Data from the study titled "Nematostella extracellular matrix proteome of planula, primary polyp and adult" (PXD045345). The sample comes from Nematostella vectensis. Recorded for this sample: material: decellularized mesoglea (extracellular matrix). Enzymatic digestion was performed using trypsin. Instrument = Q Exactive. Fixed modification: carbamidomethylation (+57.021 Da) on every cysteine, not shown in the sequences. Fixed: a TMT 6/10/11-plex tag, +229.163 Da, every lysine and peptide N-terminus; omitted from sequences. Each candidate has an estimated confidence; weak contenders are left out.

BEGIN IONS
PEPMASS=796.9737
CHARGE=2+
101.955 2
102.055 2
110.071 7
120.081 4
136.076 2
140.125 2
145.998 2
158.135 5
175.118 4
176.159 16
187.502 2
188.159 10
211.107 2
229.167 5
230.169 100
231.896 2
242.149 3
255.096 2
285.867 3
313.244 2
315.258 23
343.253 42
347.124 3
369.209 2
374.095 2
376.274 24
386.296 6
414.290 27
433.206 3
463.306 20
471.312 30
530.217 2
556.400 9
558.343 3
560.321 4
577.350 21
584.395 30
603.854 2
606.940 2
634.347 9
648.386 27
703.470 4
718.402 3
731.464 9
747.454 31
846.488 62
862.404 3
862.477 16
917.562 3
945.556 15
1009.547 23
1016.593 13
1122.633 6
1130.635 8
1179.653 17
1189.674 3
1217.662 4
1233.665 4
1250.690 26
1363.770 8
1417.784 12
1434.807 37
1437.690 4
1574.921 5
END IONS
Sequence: LAGLFDVANSK [0.99]
Modified residues: only the fixed ones; Molecular formula: C67[13C]8H123N15[15N]2O20; Precursor mass error: -0.7 ppm; Explained intensity: 79%; Backbone bonds with an ion: 10 of 10; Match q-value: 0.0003; Precursor neutral mass: 1591.933 Da
Assigned peaks: tag ion at 230.169, b6 at 846.488, b1 at 343.253, y5 at 747.454, b4 at 584.395, b3 at 471.312, b2 at 414.290, y4 at 648.386, y10 at 1250.690, y1 at 376.274, a1 at 315.258, y7 at 1009.547, y3 at 577.350, y2 at 463.306, y9 at 1179.653, y6 at 862.477, b7 at 945.556, b8 at 1016.593, b5 at 731.464, a4 at 556.400, b9 at 1130.635, a2 at 386.296, y8 at 1122.633, b10 at 1217.662, a5 at 703.470, imm(F) at 120.081, y10-NH3 at 1233.665, y3-NH3 at 560.321, int(GLFD) at 433.206, a7 at 917.562, int(AGL) at 242.149, a10 at 1189.674